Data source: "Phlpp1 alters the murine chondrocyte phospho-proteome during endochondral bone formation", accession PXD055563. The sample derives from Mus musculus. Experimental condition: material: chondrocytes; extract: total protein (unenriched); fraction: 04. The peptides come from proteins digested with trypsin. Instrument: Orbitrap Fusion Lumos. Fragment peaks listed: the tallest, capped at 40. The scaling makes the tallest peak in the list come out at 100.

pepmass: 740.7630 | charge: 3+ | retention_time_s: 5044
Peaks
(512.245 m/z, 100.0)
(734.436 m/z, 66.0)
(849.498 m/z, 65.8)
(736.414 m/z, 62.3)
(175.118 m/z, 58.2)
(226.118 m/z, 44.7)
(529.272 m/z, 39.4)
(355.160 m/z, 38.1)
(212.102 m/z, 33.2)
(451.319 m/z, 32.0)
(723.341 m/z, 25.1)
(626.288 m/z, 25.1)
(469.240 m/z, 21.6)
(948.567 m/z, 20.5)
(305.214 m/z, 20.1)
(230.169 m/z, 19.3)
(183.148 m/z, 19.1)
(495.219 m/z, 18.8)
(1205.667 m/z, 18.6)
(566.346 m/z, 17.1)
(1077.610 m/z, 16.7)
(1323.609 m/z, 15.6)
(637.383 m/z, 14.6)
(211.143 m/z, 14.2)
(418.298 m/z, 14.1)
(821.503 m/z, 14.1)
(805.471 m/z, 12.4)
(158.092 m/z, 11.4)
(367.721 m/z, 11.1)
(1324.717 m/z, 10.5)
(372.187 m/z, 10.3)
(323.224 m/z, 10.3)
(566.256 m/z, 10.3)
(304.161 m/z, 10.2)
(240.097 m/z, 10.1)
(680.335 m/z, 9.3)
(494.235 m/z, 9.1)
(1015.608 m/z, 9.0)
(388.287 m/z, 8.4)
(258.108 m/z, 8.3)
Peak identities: y(1) 451.319 | y(2) 566.346 | y(3) 637.383 | y(4) 734.436 | y(4)^2 367.721 | y(5) 805.471 | y(7) 1015.608 | b(1) 418.298 | b(5) 736.414 | b(6) 849.498 | b(7) 948.567 | b(8) 1077.610 | b(9) 1205.667 | a(6) 821.503 | internal EQP 355.160 | cleaved tag 305.214
Leading candidate: (tmtpro)-ISSSGIVEQPLAPADK(tmtpro)
Probability correct: 0.99
Modified residues: a TMTpro tag on the N-terminus and a TMTpro tag on K16 | Chemical formula: C86[13C]14H168N20[15N]4O31 | Monoisotopic mass: 2219.2658 Da | Precursor mass error: +0.6 ppm | Explained intensity: 44% | Taxon: Mus musculus | Residues whose order the peaks leave open: S2-G5, P10-L11